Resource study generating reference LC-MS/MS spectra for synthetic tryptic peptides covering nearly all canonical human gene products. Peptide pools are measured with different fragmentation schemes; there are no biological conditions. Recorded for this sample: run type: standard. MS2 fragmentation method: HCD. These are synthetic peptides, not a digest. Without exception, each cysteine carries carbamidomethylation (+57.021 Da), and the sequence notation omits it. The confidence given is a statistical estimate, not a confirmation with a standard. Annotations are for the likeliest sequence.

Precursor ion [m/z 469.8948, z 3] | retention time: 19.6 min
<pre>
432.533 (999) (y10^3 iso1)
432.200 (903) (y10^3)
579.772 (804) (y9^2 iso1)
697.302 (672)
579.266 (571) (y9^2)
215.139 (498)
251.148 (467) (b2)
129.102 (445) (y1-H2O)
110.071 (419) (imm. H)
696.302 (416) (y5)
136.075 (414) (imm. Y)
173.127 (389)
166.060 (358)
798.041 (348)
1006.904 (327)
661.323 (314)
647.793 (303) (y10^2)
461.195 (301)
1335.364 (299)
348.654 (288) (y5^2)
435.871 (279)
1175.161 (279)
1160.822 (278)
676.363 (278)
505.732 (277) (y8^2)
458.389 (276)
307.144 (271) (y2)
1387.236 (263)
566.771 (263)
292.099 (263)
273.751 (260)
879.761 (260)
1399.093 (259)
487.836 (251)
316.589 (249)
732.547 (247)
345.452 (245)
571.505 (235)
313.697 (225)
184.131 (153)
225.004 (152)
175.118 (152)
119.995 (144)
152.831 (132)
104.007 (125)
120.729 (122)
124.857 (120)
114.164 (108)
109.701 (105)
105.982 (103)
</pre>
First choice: IHFGEKPYECK (0.99)
Modifications: only the fixed ones
Molecular formula: C64H94N16O18S
Mass error: -1.9 ppm
Stretches of unproven order: G4-K6, P7-E9, C10-K11